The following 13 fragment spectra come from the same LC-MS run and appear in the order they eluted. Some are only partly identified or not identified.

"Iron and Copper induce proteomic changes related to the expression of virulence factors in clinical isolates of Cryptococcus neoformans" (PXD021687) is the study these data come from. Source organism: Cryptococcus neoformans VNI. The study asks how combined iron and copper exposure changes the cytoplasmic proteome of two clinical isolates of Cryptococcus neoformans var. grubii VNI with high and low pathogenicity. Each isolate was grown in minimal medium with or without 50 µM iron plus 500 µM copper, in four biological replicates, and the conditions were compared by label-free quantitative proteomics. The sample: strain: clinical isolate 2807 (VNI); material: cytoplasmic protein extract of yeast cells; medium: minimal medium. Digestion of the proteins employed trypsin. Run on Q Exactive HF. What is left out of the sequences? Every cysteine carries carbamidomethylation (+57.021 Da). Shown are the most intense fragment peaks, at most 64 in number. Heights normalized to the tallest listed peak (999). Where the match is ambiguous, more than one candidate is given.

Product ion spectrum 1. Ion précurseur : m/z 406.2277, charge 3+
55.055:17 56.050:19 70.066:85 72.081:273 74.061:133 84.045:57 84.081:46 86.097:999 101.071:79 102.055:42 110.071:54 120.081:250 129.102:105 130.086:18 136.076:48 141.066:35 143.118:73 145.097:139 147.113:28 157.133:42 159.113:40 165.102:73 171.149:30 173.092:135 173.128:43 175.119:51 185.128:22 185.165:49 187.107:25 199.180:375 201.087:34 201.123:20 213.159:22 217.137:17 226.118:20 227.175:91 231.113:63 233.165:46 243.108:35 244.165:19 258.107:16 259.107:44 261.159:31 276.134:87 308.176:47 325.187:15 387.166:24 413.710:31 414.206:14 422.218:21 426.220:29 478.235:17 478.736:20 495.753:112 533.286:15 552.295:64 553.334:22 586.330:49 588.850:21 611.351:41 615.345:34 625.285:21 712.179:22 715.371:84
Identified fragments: 147.11 = y1; 74.06 = y1 2+; 244.17 = y2; 586.33 = y5; 715.37 = y6; 422.22 = y7 2+; 495.75 = y8 2+; 552.30 = y9 2+; 227.18 = b2; 129.10 = y1-H2O; 130.09 = y1-NH3; 413.71 = y7-NH3 2+; 199.18 = a2; 233.17 = LF-CO internal; 258.11 = QE internal; 261.16 = LF internal; 276.13 = FQ internal; 70.07 = Imm-P; 84.05 = Imm-E-H2O; 84.08 = Imm-K-NH3; 86.10 = Imm-L/I; 101.07 = Imm-Q; 102.06 = Imm-E; 120.08 = Imm-F
Top hit: LLFQEGERPK (99%)
Elemental formula: C55H89N15O16 | Error: +0.1 ppm | Protein: Uncharacterized protein (CNAG_05997, J9W286) | Position in protein: 131-140

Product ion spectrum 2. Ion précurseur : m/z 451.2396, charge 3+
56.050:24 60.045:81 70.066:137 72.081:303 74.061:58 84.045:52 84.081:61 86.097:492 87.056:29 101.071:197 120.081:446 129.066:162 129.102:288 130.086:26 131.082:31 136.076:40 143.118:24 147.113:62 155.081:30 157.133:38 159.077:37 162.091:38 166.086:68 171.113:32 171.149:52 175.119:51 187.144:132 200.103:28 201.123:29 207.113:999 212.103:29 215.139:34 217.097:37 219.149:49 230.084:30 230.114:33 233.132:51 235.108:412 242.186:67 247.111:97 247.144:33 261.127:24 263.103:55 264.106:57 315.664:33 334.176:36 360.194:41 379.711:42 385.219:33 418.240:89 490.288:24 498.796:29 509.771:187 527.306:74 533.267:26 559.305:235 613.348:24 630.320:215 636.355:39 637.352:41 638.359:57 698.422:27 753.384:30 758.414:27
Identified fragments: 175.12 = y1; 418.24 = y4; 533.27 = y5; 630.32 = y6; 315.66 = y6 2+; 758.41 = y7; 379.71 = y7 2+; 509.77 = y9 2+; 559.31 = y10 2+; 235.11 = b2; 334.18 = b3; 527.31 = y10-CH4SO 2+; 217.10 = b2-H2O; 60.05 = a1; 207.11 = a2; 219.15 = FV-CO internal; 233.13 = M[Oxidation]I-CO internal; 242.19 = IK internal; 247.11 = VM[Oxidation] internal; 247.14 = FV internal; 261.13 = M[Oxidation]I internal; 360.19 = VM[Oxidation]I internal; 70.07 = Imm-P; 72.08 = Imm-V; 84.08 = Imm-K-NH3; 86.10 = Imm-L/I; 120.08 = Imm-F
Top hit: SFVM[Oxidation]IKPDGVSR (99%)
Elemental formula: C59H98N16O18S | Error: +0.3 ppm | Protein: Nucleoside diphosphate kinase (CNAG_04577, J9W0Q9) | Position in protein: 75-86

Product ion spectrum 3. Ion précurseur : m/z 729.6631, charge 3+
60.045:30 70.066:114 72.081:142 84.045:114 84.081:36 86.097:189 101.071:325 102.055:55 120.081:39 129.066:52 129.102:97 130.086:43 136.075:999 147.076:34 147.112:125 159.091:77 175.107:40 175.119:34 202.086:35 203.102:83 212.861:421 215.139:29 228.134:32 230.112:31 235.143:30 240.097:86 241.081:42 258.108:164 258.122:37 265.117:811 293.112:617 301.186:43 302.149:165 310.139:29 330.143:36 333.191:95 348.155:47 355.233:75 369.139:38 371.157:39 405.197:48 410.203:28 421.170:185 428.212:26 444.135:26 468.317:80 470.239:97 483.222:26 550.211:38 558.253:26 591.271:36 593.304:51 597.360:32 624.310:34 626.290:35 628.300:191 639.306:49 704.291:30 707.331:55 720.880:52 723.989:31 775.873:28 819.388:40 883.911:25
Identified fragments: 147.11 = y1; 333.19 = y2; 593.30 = y4; 775.87 = y12 2+; 819.39 = y13 2+; 883.91 = y14 2+; 293.11 = b2; 421.17 = b3; 550.21 = b4; 129.10 = y1-H2O; 130.09 = y1-NH3; 265.12 = a2; 723.99 = parent-NH3 3+; 230.11 = EQ-CO internal; 240.10 = EQ-H2O internal; 258.11 = EQ internal; 60.05 = Imm-S; 70.07 = Imm-P; 84.05 = Imm-E-H2O; 84.08 = Imm-K-NH3; 86.10 = Imm-L/I; 101.07 = Imm-Q; 102.06 = Imm-E; 136.08 = Imm-Y; 159.09 = Imm-W
Top hit: YEQESSQQYHLSNPYWK (90%)
Elemental formula: C99H135N25O32 | Error: -1.4 ppm | Protein: ABM domain-containing protein (CNAG_04237, J9VWK2) | Position in protein: 57-73

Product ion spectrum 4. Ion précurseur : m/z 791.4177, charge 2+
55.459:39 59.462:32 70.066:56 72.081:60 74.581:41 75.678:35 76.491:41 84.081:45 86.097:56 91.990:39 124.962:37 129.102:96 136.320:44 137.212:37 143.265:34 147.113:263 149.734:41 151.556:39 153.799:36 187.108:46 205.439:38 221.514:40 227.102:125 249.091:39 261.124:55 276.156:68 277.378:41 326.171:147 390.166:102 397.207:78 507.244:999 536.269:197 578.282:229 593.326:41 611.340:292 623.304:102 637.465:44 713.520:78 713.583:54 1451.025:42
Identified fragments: 147.11 = y1; 276.16 = y2; 536.27 = y4; 623.30 = y5; 187.11 = b2; 129.10 = y1-H2O; 390.17 = PYE internal; 70.07 = Imm-P; 72.08 = Imm-V; 84.08 = Imm-K-NH3; 86.10 = Imm-L/I
Top hit: SVIREVAGFSPYEK (90%)
Elemental formula: C72H112N18O22 | Error: +0.6 ppm | Protein: 60S ribosomal protein L36 (CNAG_03510, J9VR33) | Position in protein: 51-64

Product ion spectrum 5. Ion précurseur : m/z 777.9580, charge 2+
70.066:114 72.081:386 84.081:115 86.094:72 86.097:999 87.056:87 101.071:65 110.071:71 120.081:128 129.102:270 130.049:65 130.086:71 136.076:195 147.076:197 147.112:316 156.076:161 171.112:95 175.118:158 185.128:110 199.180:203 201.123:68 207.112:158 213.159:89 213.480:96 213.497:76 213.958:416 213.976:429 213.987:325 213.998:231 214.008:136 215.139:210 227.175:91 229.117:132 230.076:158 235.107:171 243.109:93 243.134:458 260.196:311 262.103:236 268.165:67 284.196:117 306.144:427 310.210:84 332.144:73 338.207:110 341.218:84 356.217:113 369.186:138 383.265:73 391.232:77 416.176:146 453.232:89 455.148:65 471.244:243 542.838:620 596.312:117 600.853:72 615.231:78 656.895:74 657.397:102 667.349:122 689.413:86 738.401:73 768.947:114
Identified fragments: 147.11 = y1; 260.20 = y2; 689.41 = y7; 542.84 = y11 2+; 656.90 = y13 2+; 243.13 = b2; 356.22 = b3; 471.24 = b4; 738.40 = b7; 129.10 = y1-H2O; 130.09 = y1-NH3; 338.21 = b3-H2O; 453.23 = b4-H2O; 215.14 = a2; 768.95 = parent-H2O 2+; 268.17 = PAV internal; 284.20 = GIL internal; 70.07 = Imm-P; 72.08 = Imm-V; 84.08 = Imm-K-NH3; 86.10 = Imm-L/I; 657.40 = y13 2+ isotope
Top hit: ELIDPAVKGTTGILK (99%)
Elemental formula: C70H123N17O22 | Error: -0.9 ppm | Protein: D-lactaldehyde dehydrogenase (CNAG_02182, J9VN11) | Position in protein: 98-112

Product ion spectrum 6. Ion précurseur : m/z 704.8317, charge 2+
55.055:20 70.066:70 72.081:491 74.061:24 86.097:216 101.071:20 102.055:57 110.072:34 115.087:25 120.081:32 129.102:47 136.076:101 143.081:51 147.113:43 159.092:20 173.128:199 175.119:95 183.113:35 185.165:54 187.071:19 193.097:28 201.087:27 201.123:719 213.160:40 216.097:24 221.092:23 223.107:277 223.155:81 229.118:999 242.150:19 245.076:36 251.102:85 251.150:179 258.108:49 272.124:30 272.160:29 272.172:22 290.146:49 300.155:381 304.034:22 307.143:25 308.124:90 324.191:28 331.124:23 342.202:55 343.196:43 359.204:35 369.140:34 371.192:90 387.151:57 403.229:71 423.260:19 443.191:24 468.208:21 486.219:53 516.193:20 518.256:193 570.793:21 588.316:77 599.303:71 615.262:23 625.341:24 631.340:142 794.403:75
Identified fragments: 175.12 = y1; 290.15 = y2; 403.23 = y3; 518.26 = y4; 631.34 = y5; 794.40 = y6; 229.12 = b2; 300.16 = b3; 371.19 = b4; 486.22 = b5; 615.26 = b6; 468.21 = b5-H2O; 201.12 = a2; 272.16 = a3; 343.20 = a4; 115.09 = AA-CO internal; 143.08 = AA internal; 187.07 = AD internal; 201.09 = EA internal; 245.08 = DE internal; 258.11 = AAD internal; 272.12 = EAA internal; 342.20 = IDL internal; 387.15 = EAAD internal; 72.08 = Imm-V; 86.10 = Imm-L/I; 102.06 = Imm-E; 136.08 = Imm-Y
Top hit: VEAADEYIDLDR (99%)
Elemental formula: C60H93N15O24 | Error: -2.1 ppm | Protein: Chlorophyll synthesis pathway protein BchC (CNAG_01558, J9VU15) | Position in protein: 207-218

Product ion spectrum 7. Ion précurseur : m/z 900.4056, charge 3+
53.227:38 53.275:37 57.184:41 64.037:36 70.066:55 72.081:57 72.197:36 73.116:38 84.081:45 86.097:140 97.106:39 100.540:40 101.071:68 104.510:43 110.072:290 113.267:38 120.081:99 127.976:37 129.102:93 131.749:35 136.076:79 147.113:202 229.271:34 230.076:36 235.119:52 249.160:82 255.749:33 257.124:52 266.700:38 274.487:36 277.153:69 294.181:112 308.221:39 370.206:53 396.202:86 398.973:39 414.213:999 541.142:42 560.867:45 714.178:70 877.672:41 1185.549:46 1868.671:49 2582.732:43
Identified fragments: 147.11 = y1; 294.18 = y2; 277.15 = b2; 414.21 = b3; 129.10 = y1-H2O; 396.20 = b3-H2O; 249.16 = a2; 235.12 = HP internal; 70.07 = Imm-P; 72.08 = Imm-V; 84.08 = Imm-K-NH3; 86.10 = Imm-L/I; 110.07 = Imm-H; 120.08 = Imm-F; 136.08 = Imm-Y
Top hit: YIHPSEVGTSLGSGMGGMHSMSAMFK (60%)

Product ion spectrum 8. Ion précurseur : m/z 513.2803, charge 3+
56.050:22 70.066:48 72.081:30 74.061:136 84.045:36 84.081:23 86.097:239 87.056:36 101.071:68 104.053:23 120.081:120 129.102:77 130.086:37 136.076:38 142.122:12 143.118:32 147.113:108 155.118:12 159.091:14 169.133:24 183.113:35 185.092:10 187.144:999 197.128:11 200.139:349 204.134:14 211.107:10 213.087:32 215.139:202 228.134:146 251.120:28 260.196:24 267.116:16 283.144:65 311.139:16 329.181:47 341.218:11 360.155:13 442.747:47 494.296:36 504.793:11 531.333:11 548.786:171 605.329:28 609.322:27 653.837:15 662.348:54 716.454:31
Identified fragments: 147.11 = y1; 74.06 = y1 2+; 260.20 = y2; 494.30 = y4; 609.32 = y5; 442.75 = y7 2+; 548.79 = y9 2+; 605.33 = y10 2+; 662.35 = y11 2+; 215.14 = b2; 329.18 = b3; 129.10 = y1-H2O; 130.09 = y1-NH3; 653.84 = y11-NH3 2+; 197.13 = b2-H2O; 187.14 = a2; 185.09 = PD-CO internal; 200.14 = LN-CO internal; 213.09 = PD internal; 228.13 = LN internal; 341.22 = LNL internal; 360.16 = PDF internal; 70.07 = Imm-P; 84.08 = Imm-K-NH3; 86.10 = Imm-L/I; 87.06 = Imm-N; 120.08 = Imm-F; 136.08 = Imm-Y
Top hit: TLNLPDFKDYAIK (99%)
Elemental formula: C72H112N16O21 | Error: +0.2 ppm | Protein: Phosphoketolase (CNAG_06923, J9VR37) | Position in protein: 388-400

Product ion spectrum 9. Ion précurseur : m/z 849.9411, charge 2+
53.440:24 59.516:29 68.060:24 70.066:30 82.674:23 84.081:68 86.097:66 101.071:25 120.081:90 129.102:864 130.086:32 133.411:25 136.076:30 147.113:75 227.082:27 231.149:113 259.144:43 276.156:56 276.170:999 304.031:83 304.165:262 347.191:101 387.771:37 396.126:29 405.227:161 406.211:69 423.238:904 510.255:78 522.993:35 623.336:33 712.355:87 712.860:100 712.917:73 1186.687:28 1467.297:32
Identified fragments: 147.11 = y1; 276.16 = y2; 347.19 = y3; 510.26 = y4; 623.34 = y5; 276.17 = b2; 423.24 = b3; 129.10 = y1-H2O; 130.09 = y1-NH3; 259.14 = b2-NH3; 405.23 = b3-H2O; 406.21 = b3-NH3; 70.07 = Imm-P; 84.08 = Imm-K-NH3; 86.10 = Imm-L/I; 120.08 = Imm-F; 136.08 = Imm-Y
Top hit: FKFPENALELYAEK (99%)
Elemental formula: C81H119N17O23 | Error: +0.7 ppm | Protein: 40S ribosomal protein S3 (CNAG_00116, J9VD88) | Position in protein: 79-92

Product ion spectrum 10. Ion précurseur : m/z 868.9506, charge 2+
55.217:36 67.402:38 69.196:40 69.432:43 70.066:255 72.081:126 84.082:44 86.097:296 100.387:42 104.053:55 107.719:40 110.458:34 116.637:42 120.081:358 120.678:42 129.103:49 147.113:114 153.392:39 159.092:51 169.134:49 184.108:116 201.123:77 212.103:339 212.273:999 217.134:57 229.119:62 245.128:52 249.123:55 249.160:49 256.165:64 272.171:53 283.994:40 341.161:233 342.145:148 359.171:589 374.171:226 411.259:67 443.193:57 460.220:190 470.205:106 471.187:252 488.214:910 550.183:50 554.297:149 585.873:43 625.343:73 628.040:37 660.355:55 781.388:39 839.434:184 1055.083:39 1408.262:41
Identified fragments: 147.11 = y1; 554.30 = y4; 839.43 = y7; 625.34 = y11 2+; 212.10 = b2; 359.17 = b3; 488.21 = b4; 129.10 = y1-H2O; 341.16 = b3-H2O; 342.15 = b3-NH3; 470.21 = b4-H2O; 471.19 = b4-NH3; 781.39 = b7-H2O; 184.11 = a2; 460.22 = a4; 217.13 = PF-CO internal; 245.13 = PF internal; 374.17 = PFE internal; 411.26 = PTLV internal; 70.07 = Imm-P; 72.08 = Imm-V; 84.08 = Imm-K-NH3; 86.10 = Imm-L/I; 120.08 = Imm-F
Top hit: NPFEPTLVPSTPYFK (90%)
Elemental formula: C84H121N17O23 | Error: +2.6 ppm | Protein: Gly-X carboxypeptidase (CNAG_00308, J9VDT7) | Position in protein: 337-351

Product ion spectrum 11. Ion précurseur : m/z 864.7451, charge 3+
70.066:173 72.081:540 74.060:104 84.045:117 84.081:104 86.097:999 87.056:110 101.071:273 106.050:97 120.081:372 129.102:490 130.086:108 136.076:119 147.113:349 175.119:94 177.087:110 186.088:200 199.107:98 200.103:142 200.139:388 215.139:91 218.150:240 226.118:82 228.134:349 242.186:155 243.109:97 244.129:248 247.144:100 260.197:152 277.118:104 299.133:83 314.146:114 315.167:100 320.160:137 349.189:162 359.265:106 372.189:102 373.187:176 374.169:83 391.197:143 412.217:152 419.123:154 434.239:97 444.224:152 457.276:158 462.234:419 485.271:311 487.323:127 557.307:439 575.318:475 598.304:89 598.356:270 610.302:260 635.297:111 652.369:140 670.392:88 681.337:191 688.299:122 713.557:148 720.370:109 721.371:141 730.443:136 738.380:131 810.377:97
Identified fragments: 147.11 = y1; 74.06 = y1 2+; 218.15 = y2; 349.19 = y3; 610.30 = y5; 681.34 = y6; 810.38 = y7; 244.13 = b3; 391.20 = b4; 462.23 = b5; 575.32 = b6; 738.38 = b7; 129.10 = y1-H2O; 130.09 = y1-NH3; 200.14 = y2-H2O; 226.12 = b3-H2O; 373.19 = b4-H2O; 444.22 = b5-H2O; 557.31 = b6-H2O; 720.37 = b7-H2O; 434.24 = a5; 186.09 = AN internal; 200.10 = GAA internal; 243.11 = NQ internal; 247.14 = VF internal; 277.12 = FE internal; 314.15 = ANQ internal; 320.16 = ATF internal; 72.08 = Imm-V; 84.05 = Imm-E-H2O; 84.08 = Imm-K-NH3; 86.10 = Imm-L/I; 87.06 = Imm-N; 101.07 = Imm-Q; 120.08 = Imm-F; 136.08 = Imm-Y
Top hit: AATFALYGDGAANQGQVFEAFNMAK (90%)
Elemental formula: C116H170N30O36S | Error: +0.8 ppm | Protein: Pyruvate dehydrogenase E1 component subunit alpha (CNAG_07660, J9VTB3) | Position in protein: 208-232
Looks chimeric with: NISGLLAASGITAAQVLK (2+, m/z 864.01): 228.13 = b2; 260.20 = y2; 315.17 = b3; 359.27 = y3; 372.19 = b4; 485.27 = b5; 487.32 = y4; 598.36 = b6; 730.44 = y7

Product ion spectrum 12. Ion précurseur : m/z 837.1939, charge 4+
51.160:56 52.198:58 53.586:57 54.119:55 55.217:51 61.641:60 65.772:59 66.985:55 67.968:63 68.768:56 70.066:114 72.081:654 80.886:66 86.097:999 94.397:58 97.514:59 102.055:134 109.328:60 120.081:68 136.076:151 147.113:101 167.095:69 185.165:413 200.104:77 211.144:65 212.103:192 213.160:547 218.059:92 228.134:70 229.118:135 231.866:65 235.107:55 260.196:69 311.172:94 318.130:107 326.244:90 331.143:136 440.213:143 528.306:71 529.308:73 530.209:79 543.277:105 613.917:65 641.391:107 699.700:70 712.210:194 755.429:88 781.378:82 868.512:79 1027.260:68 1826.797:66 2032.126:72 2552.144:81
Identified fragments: 147.11 = y1; 260.20 = y2; 213.16 = b2; 326.24 = b3; 528.31 = b5; 641.39 = b6; 755.43 = b7; 868.51 = b8; 185.17 = a2; 200.10 = AQ internal; 211.14 = LP internal; 212.10 = PN internal; 228.13 = IN internal; 229.12 = DI internal; 311.17 = PNV internal; 440.21 = PNVE internal; 70.07 = Imm-P; 72.08 = Imm-V; 86.10 = Imm-L/I; 102.06 = Imm-E; 120.08 = Imm-F
Top hit: LVISDINLPNVEAAAQLINAHFPECDAVAIK (90%)
Elemental formula: C149H241N39O46S | Error: +0.8 ppm | Protein: Short-chain dehydrogenase (CNAG_06764, J9VI22) | Position in protein: 37-67

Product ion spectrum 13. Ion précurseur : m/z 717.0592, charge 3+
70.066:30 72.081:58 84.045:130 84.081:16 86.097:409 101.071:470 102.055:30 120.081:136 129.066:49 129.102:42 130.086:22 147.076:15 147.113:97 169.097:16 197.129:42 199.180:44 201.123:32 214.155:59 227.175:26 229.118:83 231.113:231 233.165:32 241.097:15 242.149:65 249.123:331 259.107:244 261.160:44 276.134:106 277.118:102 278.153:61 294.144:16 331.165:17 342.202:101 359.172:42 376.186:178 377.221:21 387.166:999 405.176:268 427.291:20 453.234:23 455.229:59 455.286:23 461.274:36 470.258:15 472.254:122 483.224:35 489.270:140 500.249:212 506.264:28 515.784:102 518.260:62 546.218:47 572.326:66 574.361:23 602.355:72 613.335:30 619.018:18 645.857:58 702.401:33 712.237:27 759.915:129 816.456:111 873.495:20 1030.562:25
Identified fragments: 147.11 = y1; 278.15 = y2; 377.22 = y3; 506.26 = y4; 1030.56 = y9; 515.78 = y9 2+; 572.33 = y10 2+; 645.86 = y11 2+; 702.40 = y12 2+; 759.92 = y13 2+; 816.46 = y14 2+; 277.12 = b2; 405.18 = b3; 518.26 = b4; 129.10 = y1-H2O; 130.09 = y1-NH3; 259.11 = b2-H2O; 387.17 = b3-H2O; 500.25 = b4-H2O; 613.34 = b5-H2O; 102.06 = a1; 249.12 = a2; 169.10 = PA internal; 199.18 = II-CO internal; 201.12 = ID-CO internal; 214.16 = QI-CO internal; 227.18 = II internal; 229.12 = ID internal; 233.17 = LF-CO internal; 242.15 = QI internal; 261.16 = LF internal; 276.13 = FQ internal; 342.20 = IID internal; 376.19 = DLF internal; 455.29 = IIDL internal; 470.26 = QIID internal; 489.27 = IDLF internal; 70.07 = Imm-P; 72.08 = Imm-V; 84.05 = Imm-E-H2O; 84.08 = Imm-K-NH3; 86.10 = Imm-L/I; 101.07 = Imm-Q; 120.08 = Imm-F
Top hit: EFQIIDLFLPALKDEVMK (99%)
Elemental formula: C101H161N21O28S | Error: +0.8 ppm | Protein: Small ribosomal subunit protein uS5 (CNAG_06605, J9VW40) | Position in protein: 64-81